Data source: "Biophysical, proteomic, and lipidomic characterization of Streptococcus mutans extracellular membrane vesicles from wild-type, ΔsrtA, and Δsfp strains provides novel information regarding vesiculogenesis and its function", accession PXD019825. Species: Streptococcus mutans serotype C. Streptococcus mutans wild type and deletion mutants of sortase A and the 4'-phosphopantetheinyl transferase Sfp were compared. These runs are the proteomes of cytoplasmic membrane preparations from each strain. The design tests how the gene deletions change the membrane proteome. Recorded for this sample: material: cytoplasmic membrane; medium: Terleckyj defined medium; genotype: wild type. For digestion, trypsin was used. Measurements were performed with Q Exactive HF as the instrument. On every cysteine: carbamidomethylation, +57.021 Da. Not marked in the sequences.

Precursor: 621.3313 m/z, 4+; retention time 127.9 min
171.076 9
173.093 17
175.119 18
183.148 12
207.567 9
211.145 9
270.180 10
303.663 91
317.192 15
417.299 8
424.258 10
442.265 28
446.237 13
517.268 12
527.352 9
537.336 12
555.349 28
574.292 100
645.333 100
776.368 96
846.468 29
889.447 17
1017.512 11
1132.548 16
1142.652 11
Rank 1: TAVGLLPIAASGADLDQLMAGAEAAR (0.99)
Mods: none | Formula: C106H180N30O36S | Monoisotopic mass: 2481.2897 Da | Mass error: +2.6 ppm | Bonds covered: 13 of 25 | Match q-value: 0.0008 | Species: Streptococcus mutans | Neutral mass: 2481.296 Da | Termini: one end was not made by the enzyme
Peaks accounted for: y6 at 574.292; y7 at 645.333; y8 at 776.368; b6 at 555.349; b5 at 442.265; y1 at 175.119; b2 at 173.093; y9 at 889.447; y11 at 1132.548; y3 at 317.192; y4 at 446.237; b6-H2O at 537.336; y5 at 517.268; internal LP-CO at 183.148; y10 at 1017.512; b5-H2O at 424.258; internal VGL at 270.180; a6 at 527.352; internal LP at 211.145